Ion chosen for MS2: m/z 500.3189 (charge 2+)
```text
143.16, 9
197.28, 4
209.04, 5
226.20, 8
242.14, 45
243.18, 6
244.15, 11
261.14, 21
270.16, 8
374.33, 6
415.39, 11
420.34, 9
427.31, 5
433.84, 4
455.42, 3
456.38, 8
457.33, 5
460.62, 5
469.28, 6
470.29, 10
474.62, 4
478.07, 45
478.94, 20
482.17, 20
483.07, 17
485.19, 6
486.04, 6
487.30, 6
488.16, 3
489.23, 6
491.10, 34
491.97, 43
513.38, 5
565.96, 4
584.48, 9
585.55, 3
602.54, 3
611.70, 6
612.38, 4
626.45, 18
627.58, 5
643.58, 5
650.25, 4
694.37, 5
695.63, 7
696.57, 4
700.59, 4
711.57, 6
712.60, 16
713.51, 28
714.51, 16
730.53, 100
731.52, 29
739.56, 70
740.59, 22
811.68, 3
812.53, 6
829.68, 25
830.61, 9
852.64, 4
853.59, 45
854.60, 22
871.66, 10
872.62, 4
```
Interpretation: (+57.02)-LVSRLINK (confidence 85%); else another sequence or form (confidence 15%)
Elemental formula: C44H82N14O12 | Share of listed intensity explained: 65% | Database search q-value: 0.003 | Protein match: Small ribosomal subunit protein uS7 (rpsG, P21469) | Location: 22-29 | Organism: Bacillus subtilis | Observed mass: 998.623 Da
Peak identities:
```text
143.16, 9 a1+
197.28, 4 none
209.04, 5 none
226.20, 8 none
242.14, 45 a2+
243.18, 6 none
244.15, 11 y2-NH3+ or y4++
261.14, 21 y2+
270.16, 8 b2+
374.33, 6 y3+
415.39, 11 y7++
420.34, 9 none
427.31, 5 none
433.84, 4 none
455.42, 3 none
456.38, 8 none
457.33, 5 none
460.62, 5 none
469.28, 6 none
470.29, 10 y4-NH3+
474.62, 4 none
478.07, 45 none
478.94, 20 none
482.17, 20 none
483.07, 17 none
485.19, 6 none
486.04, 6 none
487.30, 6 y4+
488.16, 3 none
489.23, 6 none
491.10, 34 precursor-H2O++
491.97, 43 none
513.38, 5 b4+
565.96, 4 none
584.48, 9 none
585.55, 3 none
602.54, 3 none
611.70, 6 none
612.38, 4 none
626.45, 18 b5+
627.58, 5 b5+ isotope
643.58, 5 y5+
650.25, 4 none
694.37, 5 none
695.63, 7 none
696.57, 4 none
700.59, 4 none
711.57, 6 a6+
712.60, 16 y6-H2O+
713.51, 28 y6-NH3+
714.51, 16 y6-NH3+ isotope
730.53, 100 y6+
731.52, 29 y6+ isotope
739.56, 70 b6+
740.59, 22 b6+ isotope
811.68, 3 none
812.53, 6 y7-NH3+
829.68, 25 y7+
830.61, 9 y7+ isotope
852.64, 4 none
853.59, 45 b7+
854.60, 22 b7+ isotope
871.66, 10 none
872.62, 4 none
```

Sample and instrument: The origin of the sample is Bacillus subtilis subsp. subtilis str. 168. The sample: strain: 168 trp+; material: cells; extract: Lys-C digest; method: LTQ Orbitrap Elite, CID. The peptide ions were fragmented by CID. MS2 resolution: low (0.5 m/z tolerance).